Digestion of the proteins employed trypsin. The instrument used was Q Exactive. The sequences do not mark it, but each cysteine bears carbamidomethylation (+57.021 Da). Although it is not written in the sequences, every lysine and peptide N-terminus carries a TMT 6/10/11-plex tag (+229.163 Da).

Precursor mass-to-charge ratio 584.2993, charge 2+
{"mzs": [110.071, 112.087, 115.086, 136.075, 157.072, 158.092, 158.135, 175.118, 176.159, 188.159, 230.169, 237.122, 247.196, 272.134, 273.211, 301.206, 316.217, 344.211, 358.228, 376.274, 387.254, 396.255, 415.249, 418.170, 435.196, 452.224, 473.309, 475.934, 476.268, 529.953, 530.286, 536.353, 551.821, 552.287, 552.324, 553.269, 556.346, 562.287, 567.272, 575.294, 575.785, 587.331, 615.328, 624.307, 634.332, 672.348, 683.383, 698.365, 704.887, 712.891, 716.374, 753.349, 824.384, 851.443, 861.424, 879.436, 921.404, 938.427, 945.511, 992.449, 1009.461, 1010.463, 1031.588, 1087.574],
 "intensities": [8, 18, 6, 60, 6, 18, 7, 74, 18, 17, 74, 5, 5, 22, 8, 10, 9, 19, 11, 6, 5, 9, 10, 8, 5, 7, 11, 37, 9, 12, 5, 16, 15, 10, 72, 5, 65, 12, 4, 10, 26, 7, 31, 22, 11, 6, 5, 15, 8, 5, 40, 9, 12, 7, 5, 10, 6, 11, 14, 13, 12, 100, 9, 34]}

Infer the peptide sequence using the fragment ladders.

Precursor m/z 584.2993 at 2+ works out to 1166.584 Da neutral mass.

The y series goes from the C-terminus, and its starting value is water plus a proton (19.018):
y1 175.118: +156.100 = R
y3 452.224: +277.106 = a gap (could be N + Y, in either order)
y4 553.269: +101.045 = T
y5 624.307: +71.038 = A
y6 753.349: +129.042 = E
y7 824.384: +71.035 = A
Mass difference, last y ion to MH+: 343.21 = N with the terminal +229.16

b-ion series, N-terminus onward, starting at 1.007 (a proton):
b1 344.211: +343.204 = N with the terminal +229.16
b2 415.249: +71.038 = A
b4 615.328: +200.079 = a gap (could be A + E, in either order)
b5 716.374: +101.046 = T
b6 879.436: +163.062 = Y
Remainder from the last b ion to MH+ minus water: 270.14 = a gap (could be N + R, in either order)

Given the precursor mass, the b ion at 879.436 and the y ion at 175.118 break bonds that are 114.04 apart: N

The matching sequence is NAEATYNR, which has a calculated mass of 1166.588 Da.

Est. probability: 0.99
Fragment ions:
- y1+, 175.118
- whole tag, 230.169
- immonium Y, 136.075
- b5+, 716.374
- b4+, 615.328
- p-NH3++, 575.785
- y2-NH3+, 272.134
- y5+, 624.307
- b1+, 344.211
- immonium R-NH3, 112.087
- y1-NH3+, 158.092
- b5-H2O+, 698.365
- y7+, 824.384
- p-H2O++, 575.294
- b6+, 879.436
- b2+, 415.249
- y6+, 753.349
- a1+, 316.217
- y3+, 452.224
- a6+, 851.443
- a4+, 587.331
- y3-NH3+, 435.196
- y4+, 553.269
- a2+, 387.254
- b6-H2O+, 861.424